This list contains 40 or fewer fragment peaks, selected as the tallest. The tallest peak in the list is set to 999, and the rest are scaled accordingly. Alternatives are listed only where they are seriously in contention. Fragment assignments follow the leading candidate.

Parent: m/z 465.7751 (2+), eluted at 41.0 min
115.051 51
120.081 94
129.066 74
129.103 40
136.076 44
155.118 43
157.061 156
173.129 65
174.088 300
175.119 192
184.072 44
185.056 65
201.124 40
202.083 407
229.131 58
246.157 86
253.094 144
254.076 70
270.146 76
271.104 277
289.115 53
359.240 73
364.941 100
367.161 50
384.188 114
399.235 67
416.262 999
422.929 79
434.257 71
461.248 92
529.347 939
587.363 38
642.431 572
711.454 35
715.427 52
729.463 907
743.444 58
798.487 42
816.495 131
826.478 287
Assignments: internal-SL-CO = 173.13; a2 = 174.09; y1 = 175.12; b2-H2O = 184.07; b2-NH3 = 185.06; internal-SL = 201.12; b2 = 202.08; y2-NH3 = 229.13; y2 = 246.16; b3-H2O = 271.10; b3 = 289.12; y3 = 359.24; b4-H2O = 384.19; y4-NH3 = 399.24; y4 = 416.26; y5 = 529.35; y6 = 642.43; y7-H2O = 711.45; y7 = 729.46; y8-H2O = 798.49; y8 = 816.50
ID: NSSLLGLAR
Posterior probability: 0.99
Next best: nothing close
Modified residues: none | Chemical formula: C39H71N13O13 | Calculated mass: 929.5294 Da | Error: +6.7 ppm | Bonds covered: 8 of 8 | Order taken from the database: none

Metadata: Source species: Homo sapiens. The enzyme used for digestion was trypsin. The fragmentation method was HCD.